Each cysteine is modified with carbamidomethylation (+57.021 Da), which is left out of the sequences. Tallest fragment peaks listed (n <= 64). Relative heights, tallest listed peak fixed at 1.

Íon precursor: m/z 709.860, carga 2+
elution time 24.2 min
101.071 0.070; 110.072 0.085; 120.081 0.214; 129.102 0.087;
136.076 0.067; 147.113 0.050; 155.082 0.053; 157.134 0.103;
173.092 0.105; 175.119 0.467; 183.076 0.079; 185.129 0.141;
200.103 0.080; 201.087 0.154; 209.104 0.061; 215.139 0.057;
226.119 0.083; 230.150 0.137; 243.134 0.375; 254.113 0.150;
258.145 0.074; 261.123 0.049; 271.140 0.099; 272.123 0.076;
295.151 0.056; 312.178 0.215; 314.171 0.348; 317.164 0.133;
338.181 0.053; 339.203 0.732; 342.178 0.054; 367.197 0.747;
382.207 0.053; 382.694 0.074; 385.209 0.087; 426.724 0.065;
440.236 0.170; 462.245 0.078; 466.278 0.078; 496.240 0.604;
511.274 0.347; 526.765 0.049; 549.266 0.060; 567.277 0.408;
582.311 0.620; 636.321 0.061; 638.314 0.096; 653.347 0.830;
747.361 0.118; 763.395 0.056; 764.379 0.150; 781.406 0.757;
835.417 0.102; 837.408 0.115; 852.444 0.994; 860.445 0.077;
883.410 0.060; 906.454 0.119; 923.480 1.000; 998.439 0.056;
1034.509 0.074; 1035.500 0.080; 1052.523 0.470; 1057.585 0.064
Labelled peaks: 175.119 y1, 312.178 y2, 440.236 y3, 511.274 y4, 582.311 y5, 653.347 y6, 781.406 y7, 852.444 y8, 426.724 y8^2+, 923.480 y9, 462.245 y9^2+, 1052.523 y10, 526.765 y10^2+, 183.076 b2, 254.113 b3, 367.197 b4, 496.240 b5, 567.277 b6, 638.314 b7, 837.408 b9, 295.151 y2-NH3, 636.321 y6-NH3, 764.379 y7-NH3, 382.694 y7-NH3^2+, 835.417 y8-NH3, 906.454 y9-NH3, 1034.509 y10-H2O, 1035.500 y10-NH3, 549.266 b6-H2O, 155.082 a2, 226.119 a3, 339.203 a4, 157.134 internal AL-CO, 173.092 internal EA-CO, 185.129 internal AL, 200.103 internal AQ, 201.087 internal EA, 215.139 internal LE-CO, 243.134 internal LE, 271.140 internal AAQ, 272.123 internal EAA, 314.171 internal ALE, 342.178 internal AAQA, 385.209 internal AALE, 101.071 imm Q, 110.072 imm H
Candidate: (-17.03)-QAALEAAQAAAQHR
Reliability: very high, 99%
Elemental formula: C59H95N21O20
Intensity explained: 89%
Bonds covered: 12 of 13
Stretches of unproven order: Q1-A2

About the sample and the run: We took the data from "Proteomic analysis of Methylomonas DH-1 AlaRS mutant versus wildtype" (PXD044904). Sample from Methylomonas sp. The sample: strain: DH-1; material: cells; medium: nitrate mineral salts medium with 20% methane. Proteolytic enzyme: trypsin. Instrument: Q Exactive Plus, HCD.